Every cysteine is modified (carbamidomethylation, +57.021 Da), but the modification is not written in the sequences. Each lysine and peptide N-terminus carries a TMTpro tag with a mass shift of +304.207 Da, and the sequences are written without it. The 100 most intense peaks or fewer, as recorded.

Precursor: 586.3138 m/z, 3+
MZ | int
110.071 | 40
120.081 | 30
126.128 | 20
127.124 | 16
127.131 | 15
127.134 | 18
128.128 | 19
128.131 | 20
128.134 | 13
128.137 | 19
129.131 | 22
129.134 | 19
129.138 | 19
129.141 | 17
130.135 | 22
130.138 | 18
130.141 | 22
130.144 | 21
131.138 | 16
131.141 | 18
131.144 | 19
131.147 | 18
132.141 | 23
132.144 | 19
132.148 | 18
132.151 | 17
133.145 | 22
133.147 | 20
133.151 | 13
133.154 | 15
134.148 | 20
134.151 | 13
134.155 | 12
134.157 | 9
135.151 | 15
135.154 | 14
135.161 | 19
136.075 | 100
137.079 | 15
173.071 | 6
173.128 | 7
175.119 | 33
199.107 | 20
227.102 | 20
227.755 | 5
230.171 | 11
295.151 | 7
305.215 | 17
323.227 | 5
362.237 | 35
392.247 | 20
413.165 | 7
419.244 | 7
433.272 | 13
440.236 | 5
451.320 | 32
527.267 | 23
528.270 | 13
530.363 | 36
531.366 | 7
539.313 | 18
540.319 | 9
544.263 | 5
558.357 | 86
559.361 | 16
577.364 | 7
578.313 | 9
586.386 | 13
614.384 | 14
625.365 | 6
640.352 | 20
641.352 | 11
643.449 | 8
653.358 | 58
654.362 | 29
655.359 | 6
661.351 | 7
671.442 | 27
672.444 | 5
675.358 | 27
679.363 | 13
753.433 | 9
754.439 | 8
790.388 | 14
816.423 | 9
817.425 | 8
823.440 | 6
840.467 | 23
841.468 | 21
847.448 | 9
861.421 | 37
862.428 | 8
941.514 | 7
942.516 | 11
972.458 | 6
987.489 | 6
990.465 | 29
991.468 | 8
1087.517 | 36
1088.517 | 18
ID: SFNYTSLLSQHR
Confidence: almost certain
Molecular formula: C72[13C]7H122N20[15N]2O23
Monoisotopic mass: 1755.9229 Da
Matched intensity: 65%
Cleavages seen: 10 of 11
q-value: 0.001
From protein: Zinc finger protein 62 homolog (ZFP62, Q8NB50)
Protein positions: 625-636
Residues the ladder does not order: Q10-H11
Explained peaks: 136.075 immonium Y, 653.358 b3, 110.071 immonium H, 175.119 y1, 120.081 immonium F, 654.362 b3+i, 527.267 y4, 132.141 reporter, 840.467 y7, 129.131 reporter, 130.135 reporter, 130.141 reporter, 133.145 reporter, 130.144 reporter, 841.468 y7+i, 640.352 y5, 128.131 reporter, 134.148 reporter, 133.147 reporter, 392.247 b1, 126.128 reporter, 135.161 reporter, 128.128 reporter, 129.134 reporter, 131.144 reporter, 129.138 reporter, 128.137 reporter, 132.144 reporter, 130.138 reporter, 131.147 reporter, 127.134 reporter, 132.148 reporter, 539.313 b2, 131.141 reporter, 132.151 reporter, 305.215 tag ion, 129.141 reporter, 127.124 reporter, 131.138 reporter, 127.131 reporter, 133.154 reporter, 137.079 immonium Y+i, 135.151 reporter, 135.154 reporter, 133.151 reporter, 128.134 reporter, 134.151 reporter, 528.270 y4+i, 134.155 reporter, 641.352 y5+i, 134.157 reporter, 540.319 b2+i, 753.433 y6, 816.423 b4, 754.439 y6+i, 817.425 b4+i, 941.514 y8, 295.151 y2-NH3, 823.440 y7-NH3, 625.365 a3, 655.359 b3+2i, 440.236 y3

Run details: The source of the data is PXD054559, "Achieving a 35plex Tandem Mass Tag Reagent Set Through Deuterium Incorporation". Sampled organism(s): Homo sapiens. Experimental condition: material: cells. Peptides were produced with trypsin as the protease. The spectra were recorded with HCD fragmentation.